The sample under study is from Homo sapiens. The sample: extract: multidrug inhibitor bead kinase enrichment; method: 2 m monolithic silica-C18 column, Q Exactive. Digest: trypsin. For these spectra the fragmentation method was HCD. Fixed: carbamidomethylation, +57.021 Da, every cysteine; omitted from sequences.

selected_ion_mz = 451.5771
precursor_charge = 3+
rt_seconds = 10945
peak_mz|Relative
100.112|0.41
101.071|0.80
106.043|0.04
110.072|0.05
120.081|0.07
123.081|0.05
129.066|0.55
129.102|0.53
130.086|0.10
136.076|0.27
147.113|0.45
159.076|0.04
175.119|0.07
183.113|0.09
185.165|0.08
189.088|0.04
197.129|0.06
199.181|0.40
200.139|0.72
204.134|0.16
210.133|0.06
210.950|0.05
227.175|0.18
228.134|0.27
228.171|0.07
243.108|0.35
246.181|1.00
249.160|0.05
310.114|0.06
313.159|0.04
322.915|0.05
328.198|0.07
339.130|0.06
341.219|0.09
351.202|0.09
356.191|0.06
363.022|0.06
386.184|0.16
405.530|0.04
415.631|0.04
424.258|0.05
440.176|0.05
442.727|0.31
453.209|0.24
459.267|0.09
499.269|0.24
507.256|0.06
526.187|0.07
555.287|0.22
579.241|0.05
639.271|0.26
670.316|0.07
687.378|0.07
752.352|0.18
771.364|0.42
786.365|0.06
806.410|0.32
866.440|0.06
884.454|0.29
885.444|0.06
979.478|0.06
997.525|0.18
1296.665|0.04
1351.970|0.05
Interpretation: GANILLTDHGDVK, 85%
Molecular formula: C58H97N17O20
Theoretical neutral mass: 1351.7096 Da
Mass error: -0.1 ppm
Intensity explained: 68%
Backbone bonds with an ion: 9 of 12
Measured neutral mass: 1351.709 Da
Stretches of unproven order: G1-A2, H9-D11
Assigned peaks:
  101.07 a2
  110.07 H immonium
  129.07 b2
  129.10 y1-H2O
  130.09 y1-NH3
  147.11 y1
  199.18 internal-IL-CO
  200.14 internal-NI-CO
  227.18 internal-IL
  228.13 internal-NI
  228.17 y2-H2O
  243.11 b3
  246.18 y2
  310.11 internal-DHG
  328.20 a4
  341.22 internal-NIL
  356.19 b4
  386.18 y7++
  442.73 y8++
  499.27 y9++
  555.29 y5
  670.32 y6
  771.36 y7
  866.44 y8-H2O
  884.45 y8
  997.53 y9